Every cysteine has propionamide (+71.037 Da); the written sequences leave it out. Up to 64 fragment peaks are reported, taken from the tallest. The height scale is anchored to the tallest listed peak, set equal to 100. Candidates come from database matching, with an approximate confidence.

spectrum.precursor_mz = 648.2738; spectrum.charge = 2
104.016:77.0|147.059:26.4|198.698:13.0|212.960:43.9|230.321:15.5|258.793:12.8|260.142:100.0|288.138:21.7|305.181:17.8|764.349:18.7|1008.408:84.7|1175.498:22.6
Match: CLDENTEDASK, 90%
Mods: only the fixed ones; Chemical formula: C50H82N14O24S; Bonds covered: 3 of 10; Source protein: Cytochrome c oxidase assembly factor 6 homolog (COA6, Q2M2S5); Residues: 22-32; Organism: Bos taurus; Neutral mass: 1294.533 Da; Residues the ladder does not order: C1-L2, D3-E4, N5-D8, A9-K11
Annotation: 260.142: a2, 1008.408: y9, 147.059: a1, 288.138: b2, 764.349: y7, 305.181: y3

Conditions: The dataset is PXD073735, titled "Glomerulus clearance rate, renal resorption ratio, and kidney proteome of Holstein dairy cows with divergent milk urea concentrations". The biological source of the sample is Bos taurus. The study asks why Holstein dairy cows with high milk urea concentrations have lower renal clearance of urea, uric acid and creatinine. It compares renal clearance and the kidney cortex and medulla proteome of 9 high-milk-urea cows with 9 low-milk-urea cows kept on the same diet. Conditions of this sample: strain: German Holstein; material: kidney cortex and medulla; medium: total mixed ration, 15% crude protein. Proteins were proteolysed with trypsin. Analysis was carried out on Q Exactive HF.